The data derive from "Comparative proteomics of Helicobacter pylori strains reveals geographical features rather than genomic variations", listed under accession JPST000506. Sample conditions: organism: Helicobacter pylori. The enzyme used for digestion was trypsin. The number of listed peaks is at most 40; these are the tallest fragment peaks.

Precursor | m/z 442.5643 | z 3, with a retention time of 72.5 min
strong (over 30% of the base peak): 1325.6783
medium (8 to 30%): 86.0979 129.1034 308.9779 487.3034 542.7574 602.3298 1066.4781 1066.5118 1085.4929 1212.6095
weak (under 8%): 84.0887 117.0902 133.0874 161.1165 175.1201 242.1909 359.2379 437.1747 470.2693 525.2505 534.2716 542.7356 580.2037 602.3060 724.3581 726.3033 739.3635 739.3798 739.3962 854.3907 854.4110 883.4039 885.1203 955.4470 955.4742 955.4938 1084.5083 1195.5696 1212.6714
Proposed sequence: IKETDHDQAIR
Certainty: very high
Alternative assignments: n/a
PTMs: none | Elemental formula: C55H92N18O20 | Intensity explained: 38% | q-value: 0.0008
Peaks accounted for:
immonium L/I: 86.0979
y_1: 175.1201
b_2: 242.1909
y_3: 359.2379
y_4-NH3: 470.2693
y_4: 487.3034
y_9^2: 542.7574
y_5: 602.3298
b_6: 724.3581
y_6: 739.3798
y_7: 854.4110
y_8: 955.4470
y_9-H2O: 1066.4781
y_9: 1084.5083
y_10-NH3: 1195.5696
y_10: 1212.6095